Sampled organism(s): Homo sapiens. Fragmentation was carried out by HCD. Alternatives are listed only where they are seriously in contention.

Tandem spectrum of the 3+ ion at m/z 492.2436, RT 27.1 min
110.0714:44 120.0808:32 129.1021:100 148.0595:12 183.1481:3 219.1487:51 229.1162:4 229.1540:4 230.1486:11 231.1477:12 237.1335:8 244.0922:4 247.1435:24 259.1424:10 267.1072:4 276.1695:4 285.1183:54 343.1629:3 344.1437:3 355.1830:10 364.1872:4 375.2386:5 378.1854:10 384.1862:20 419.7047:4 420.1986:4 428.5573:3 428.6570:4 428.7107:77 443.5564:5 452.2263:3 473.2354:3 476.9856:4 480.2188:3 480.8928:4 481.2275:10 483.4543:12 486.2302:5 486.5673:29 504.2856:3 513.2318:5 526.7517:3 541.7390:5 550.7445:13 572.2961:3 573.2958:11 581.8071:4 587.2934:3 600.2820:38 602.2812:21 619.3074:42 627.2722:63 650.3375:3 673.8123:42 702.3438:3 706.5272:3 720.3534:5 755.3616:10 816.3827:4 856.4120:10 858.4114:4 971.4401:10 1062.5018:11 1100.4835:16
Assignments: y1 = 148.0595, y2 = 285.1183, y3 = 384.1862, y4 = 513.2318, y5 = 627.2722, y6 = 755.3616, y6(2+) = 378.1854, y7 = 856.4120, y7(2+) = 428.7107, y8 = 971.4401, y9 = 1100.4835, y9(2+) = 550.7445, y10(2+) = 600.2820, y11(2+) = 673.8123, b2 = 276.1695, b3 = 375.2386, b4 = 504.2856, b5 = 619.3074, b6 = 720.3534, y2-H2O = 267.1072, y7-H2O(2+) = 419.7047, y7-NH3(2+) = 420.1986, y9-H2O(2+) = 541.7390, b2-NH3 = 259.1424, b5-NH3 = 602.2812, b6-H2O = 702.3438, b8-NH3(2+) = 473.2354, b10-NH3(2+) = 587.2934, parent-NH3(3+) = 486.5673, int FV-CO = 219.1487, int VE = 229.1162, int TK = 230.1486, int VH = 237.1335, int NE = 244.0922, int FV = 247.1435, int NEV = 343.1629, int VED = 344.1437, int NEVH = 480.2188, imm. H = 110.0714, imm. F = 120.0808
Candidates, best first: {"KFVEDTKNEVHE": "99%"}
Molecular formula: C64H99N17O23 | Monoisotopic mass: 1473.7100 Da | Bonds covered: 11 of 11 | Protein match: Carbonyl reductase [NADPH] 3 (CBR3, O75828) | Location: 174-185 | Observed mass: 1473.709 Da